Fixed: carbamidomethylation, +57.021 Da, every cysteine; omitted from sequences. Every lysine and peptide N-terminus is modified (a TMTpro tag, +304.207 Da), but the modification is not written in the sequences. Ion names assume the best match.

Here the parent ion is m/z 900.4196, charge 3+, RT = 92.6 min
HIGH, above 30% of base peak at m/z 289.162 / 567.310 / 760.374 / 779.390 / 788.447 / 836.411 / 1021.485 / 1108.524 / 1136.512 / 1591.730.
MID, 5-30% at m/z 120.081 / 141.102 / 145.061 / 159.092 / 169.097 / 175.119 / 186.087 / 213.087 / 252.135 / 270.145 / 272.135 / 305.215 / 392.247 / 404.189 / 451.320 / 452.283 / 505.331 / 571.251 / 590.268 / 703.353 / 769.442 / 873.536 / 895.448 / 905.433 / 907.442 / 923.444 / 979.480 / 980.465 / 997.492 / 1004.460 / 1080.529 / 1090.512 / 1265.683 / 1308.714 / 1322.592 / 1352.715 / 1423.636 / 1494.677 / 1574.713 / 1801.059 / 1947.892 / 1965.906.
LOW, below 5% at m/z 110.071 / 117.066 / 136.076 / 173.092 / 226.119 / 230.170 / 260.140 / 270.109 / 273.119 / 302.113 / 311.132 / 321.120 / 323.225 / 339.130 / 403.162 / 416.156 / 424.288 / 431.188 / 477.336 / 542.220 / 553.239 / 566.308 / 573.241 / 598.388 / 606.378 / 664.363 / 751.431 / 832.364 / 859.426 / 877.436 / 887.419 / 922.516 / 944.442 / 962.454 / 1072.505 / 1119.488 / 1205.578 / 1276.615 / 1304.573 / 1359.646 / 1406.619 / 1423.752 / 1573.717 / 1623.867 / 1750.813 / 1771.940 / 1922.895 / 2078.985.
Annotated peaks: 117.066 is int(GS-CO), 120.081 is immonium F, 141.102 is int(PA-CO), 145.061 is int(GS), 159.092 is immonium W, 169.097 is int(PA), 173.092 is int(AT), 175.119 is y1, 186.087 is int(GQ), 213.087 is int(DP), 226.119 is int(QP), 252.135 is int(PAT-H2O), 270.109 is int(PDG), 270.145 is int(PAT), 272.135 is y2-NH3, 273.119 is int(SGQ), 289.162 is y2, 302.113 is int(WD), 305.215 is tag ion, 403.162 is int(TWD), 404.189 is y3, 416.156 is int(WDN), 424.288 is a1, 452.283 is b1, 542.220 is int(PDGSGQ), 567.310 is b2, 571.251 is int(PATWD), 573.241 is y4-NH3, 590.268 is y4, 664.363 is b3, 703.353 is y5, 760.374 is y6, 779.390 is b4, 836.411 is b5, 895.448 is a6, 905.433 is b6-H2O, 907.442 is y7, 923.444 is b6, 962.454 is b7-H2O, 980.465 is b7, 1004.460 is y8-NH3, 1021.485 is y8, 1080.529 is a8, 1090.512 is b8-H2O, 1108.524 is b8, 1119.488 is y9-NH3, 1136.512 is y9, 1205.578 is b9, 1276.615 is b10, 1304.573 is y10-H2O, 1322.592 is y10, 1359.646 is b11-H2O, 1406.619 is y11-NH3, 1423.636 is y11, 1494.677 is y12, 1573.717 is y13-H2O, 1574.713 is y13-NH3, 1591.730 is y13
Proposed sequence: FDPDGSGQPATWDNFGIWDNR - 0.99
Calculated monoisotopic mass: 2698.2373 Da
Precursor error: -0.1 ppm
Share of listed intensity explained: 73%
Cleavages seen: 20 of 20
Protein: Protein phosphatase Mn(2+)-dependent 1K (Ppm1k, A6K136)
Residues: 50-70

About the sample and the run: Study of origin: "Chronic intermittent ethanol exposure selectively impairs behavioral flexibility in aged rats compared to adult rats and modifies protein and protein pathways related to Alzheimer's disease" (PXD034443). The origin of the sample is Rattus norvegicus. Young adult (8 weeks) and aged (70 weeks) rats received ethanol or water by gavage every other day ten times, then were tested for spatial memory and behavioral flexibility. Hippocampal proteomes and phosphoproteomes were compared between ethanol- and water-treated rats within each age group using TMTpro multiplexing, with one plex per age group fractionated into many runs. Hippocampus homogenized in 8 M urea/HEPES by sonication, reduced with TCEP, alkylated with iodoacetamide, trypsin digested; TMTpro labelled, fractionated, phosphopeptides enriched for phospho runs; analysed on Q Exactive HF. Sample details: material: hippocampus; time: young adult (8 weeks old at start); tmt mix: ethanol gavage and water gavage rats; fraction: 23. Cleavage enzyme: trypsin. The mass spectrometer was Q Exactive HF.